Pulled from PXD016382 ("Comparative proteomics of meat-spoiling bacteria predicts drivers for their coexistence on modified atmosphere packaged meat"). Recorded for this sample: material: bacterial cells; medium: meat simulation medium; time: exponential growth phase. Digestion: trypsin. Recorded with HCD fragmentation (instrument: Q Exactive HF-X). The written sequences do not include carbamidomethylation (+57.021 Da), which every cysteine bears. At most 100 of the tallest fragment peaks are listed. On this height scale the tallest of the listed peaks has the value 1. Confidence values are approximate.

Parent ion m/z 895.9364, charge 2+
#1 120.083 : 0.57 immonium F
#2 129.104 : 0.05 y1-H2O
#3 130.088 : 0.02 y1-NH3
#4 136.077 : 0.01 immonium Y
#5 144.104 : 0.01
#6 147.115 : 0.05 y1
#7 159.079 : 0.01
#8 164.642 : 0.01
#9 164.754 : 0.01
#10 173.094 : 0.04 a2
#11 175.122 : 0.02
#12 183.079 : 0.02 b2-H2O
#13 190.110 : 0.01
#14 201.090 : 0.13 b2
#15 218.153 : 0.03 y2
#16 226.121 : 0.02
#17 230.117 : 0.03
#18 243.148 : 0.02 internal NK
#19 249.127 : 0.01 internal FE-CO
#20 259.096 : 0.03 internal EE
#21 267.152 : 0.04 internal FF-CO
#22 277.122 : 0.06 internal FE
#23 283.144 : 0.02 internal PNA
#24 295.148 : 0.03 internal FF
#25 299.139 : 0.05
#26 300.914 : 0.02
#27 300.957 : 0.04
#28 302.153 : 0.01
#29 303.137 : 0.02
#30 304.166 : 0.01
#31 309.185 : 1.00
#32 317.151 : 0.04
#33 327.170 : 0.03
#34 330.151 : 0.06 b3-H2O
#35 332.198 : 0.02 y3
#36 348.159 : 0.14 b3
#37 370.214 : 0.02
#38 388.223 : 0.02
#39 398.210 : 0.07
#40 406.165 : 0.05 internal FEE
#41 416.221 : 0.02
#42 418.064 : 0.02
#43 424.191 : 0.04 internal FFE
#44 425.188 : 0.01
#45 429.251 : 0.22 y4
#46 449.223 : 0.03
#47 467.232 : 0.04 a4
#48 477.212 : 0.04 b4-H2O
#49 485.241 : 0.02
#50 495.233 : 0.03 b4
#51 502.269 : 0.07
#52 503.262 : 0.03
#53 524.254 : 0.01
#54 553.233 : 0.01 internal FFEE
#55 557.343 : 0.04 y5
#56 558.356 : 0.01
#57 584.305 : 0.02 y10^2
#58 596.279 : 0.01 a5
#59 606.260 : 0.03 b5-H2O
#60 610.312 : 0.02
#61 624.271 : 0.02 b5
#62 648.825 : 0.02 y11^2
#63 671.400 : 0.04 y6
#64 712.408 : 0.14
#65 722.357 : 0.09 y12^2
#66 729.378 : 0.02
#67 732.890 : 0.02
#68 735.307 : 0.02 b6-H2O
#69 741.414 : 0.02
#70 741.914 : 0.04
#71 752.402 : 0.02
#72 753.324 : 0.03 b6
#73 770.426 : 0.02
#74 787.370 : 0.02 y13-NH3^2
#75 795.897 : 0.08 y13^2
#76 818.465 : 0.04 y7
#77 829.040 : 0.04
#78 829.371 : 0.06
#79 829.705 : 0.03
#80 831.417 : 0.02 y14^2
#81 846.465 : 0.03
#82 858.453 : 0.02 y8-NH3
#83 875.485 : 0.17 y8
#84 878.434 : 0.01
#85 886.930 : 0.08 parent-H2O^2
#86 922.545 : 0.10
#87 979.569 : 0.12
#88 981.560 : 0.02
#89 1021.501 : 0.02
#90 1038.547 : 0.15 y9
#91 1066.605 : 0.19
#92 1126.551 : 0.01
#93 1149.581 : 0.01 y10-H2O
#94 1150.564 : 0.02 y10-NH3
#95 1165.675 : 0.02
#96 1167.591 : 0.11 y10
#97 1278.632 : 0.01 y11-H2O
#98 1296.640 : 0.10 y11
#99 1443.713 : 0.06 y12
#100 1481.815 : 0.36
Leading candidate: EAFFEEYGFNKPNAK
Conf.: very high
Mods: none | Formula: C84H115N19O25 | Calculated mass: 1789.8312 Da | Explained intensity: 50% | Bond coverage: 14 of 14 | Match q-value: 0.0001 | Order not shown by the fragments: none